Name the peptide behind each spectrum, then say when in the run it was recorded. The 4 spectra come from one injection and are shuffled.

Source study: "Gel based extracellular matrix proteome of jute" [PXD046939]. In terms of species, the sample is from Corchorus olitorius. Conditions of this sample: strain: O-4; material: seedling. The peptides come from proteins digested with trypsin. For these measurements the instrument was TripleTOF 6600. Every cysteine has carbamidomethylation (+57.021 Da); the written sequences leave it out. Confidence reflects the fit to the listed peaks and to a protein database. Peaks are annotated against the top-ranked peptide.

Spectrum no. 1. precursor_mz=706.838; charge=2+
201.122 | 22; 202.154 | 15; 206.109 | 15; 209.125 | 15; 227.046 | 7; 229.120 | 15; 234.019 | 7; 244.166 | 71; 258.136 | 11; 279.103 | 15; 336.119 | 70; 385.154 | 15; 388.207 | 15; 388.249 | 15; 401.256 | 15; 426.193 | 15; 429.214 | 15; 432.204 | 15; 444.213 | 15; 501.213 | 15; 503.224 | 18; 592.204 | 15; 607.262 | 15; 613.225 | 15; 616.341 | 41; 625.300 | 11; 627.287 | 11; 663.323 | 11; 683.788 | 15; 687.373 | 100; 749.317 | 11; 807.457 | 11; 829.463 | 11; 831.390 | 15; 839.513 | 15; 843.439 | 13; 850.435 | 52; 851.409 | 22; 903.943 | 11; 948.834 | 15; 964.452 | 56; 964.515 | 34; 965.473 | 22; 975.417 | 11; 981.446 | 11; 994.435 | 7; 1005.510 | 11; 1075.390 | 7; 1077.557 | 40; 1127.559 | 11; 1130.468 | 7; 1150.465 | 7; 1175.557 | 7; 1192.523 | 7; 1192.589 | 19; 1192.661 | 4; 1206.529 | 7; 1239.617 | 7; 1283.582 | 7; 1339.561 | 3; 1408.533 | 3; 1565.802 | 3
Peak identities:
y2 +PK 244.17
y6 616.34
y7 +A 687.37
y8 +Y 850.44
y9 +N 964.45
y10 +I 1077.56
y11 +D 1192.59
b3 +GYD 336.12
y11-17 1175.56
int DI-28 201.12
int DI 229.12
int YD 279.10
Hits:
  GYDINYALDGSPK - 99%
Retention time: 35.0 min

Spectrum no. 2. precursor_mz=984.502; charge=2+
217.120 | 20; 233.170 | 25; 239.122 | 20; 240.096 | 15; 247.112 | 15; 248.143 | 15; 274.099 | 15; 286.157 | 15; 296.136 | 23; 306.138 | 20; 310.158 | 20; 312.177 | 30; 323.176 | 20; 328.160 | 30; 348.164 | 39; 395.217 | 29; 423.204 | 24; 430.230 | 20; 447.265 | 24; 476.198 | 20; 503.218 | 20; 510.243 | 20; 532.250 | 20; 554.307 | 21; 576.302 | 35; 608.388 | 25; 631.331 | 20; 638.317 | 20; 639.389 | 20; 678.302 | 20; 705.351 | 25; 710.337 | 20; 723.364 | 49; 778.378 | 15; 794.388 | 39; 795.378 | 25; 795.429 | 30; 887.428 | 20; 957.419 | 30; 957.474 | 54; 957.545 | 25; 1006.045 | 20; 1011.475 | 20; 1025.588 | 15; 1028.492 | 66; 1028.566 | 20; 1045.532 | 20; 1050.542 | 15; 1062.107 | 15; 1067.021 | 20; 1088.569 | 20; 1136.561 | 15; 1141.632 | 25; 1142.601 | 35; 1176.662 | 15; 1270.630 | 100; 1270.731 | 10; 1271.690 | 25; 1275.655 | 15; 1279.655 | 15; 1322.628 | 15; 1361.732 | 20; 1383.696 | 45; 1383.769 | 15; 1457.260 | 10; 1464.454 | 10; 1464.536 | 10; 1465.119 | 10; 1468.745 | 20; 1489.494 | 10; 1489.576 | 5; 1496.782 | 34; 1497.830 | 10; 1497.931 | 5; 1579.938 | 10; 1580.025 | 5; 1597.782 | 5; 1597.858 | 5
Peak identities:
y4 447.27
y5 +E 576.30
y6 +F 723.36
y7 +A 794.39
y8 +Y 957.47
y9 +A 1028.49
y10 +I 1141.63
y11 +E 1270.63
y12 +I 1383.70
y13 +L 1496.78
y14 +T 1597.86
b3 +GSE 274.10
y4-17 430.23
y6-18 705.35
y9-17 1011.48
Hits:
  GSEPTLIEIAYAFEQATK - 99%
Retention time: 41.9 min

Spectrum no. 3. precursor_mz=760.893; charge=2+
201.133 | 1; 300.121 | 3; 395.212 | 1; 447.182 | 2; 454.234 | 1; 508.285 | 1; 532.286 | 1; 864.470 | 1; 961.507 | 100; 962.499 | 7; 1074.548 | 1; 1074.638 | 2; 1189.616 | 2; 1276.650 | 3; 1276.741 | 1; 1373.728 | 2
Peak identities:
y3 +YGR 395.21
y4 +L 508.29
y7 +NEL 864.47
y8 +P 961.51
y10 +DL 1189.62
y11 +S 1276.65
y12 +P 1373.73
b4 447.18
int PSD 300.12
int LPNE 454.23
y8 13C 962.50
Hits:
  FPSDLPNELLYGR - 99%
Retention time: 38.5 min

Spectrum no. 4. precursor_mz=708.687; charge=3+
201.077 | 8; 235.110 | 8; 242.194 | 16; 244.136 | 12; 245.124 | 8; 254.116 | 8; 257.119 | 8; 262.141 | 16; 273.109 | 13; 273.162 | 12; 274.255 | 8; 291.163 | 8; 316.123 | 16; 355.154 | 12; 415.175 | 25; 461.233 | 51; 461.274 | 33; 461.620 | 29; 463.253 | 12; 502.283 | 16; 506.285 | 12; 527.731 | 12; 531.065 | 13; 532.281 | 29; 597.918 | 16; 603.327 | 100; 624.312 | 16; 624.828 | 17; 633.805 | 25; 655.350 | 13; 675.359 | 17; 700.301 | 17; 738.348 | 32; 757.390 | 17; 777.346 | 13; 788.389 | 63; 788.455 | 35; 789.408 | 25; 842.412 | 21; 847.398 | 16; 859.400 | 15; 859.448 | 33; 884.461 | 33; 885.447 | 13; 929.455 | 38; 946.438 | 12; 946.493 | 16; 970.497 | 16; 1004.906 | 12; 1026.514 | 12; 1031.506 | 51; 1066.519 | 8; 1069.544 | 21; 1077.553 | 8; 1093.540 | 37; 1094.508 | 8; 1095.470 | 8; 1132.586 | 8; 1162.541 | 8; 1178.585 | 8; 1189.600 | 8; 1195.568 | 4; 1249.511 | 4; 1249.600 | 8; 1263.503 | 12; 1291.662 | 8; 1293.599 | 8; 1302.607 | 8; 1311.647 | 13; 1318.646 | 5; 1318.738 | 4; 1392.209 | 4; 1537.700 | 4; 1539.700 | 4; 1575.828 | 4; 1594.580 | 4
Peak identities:
y2 +SR 262.14
y4 +QA 461.23
y5 +A 532.28
y6 +A 603.33
y8 +NA 788.39
y9 +A 859.45
y10 +S 946.49
y11 +F 1093.54
y13 +AF 1311.65
y16^2 +KDE 842.41
y19^2 +AGQ 970.50
b9 884.46
b10 +F 1031.51
b11 +F 1178.59
y2-18 244.14
y2-17 245.12
y10-17 929.46
y13-18 1293.60
y15-18 1537.70
b12-18^2 624.31
b13-18 1318.65
int FS 235.11
Hits:
  ALAGQKDEAFFSANAAAQASR - 99%
Retention time: 33.2 min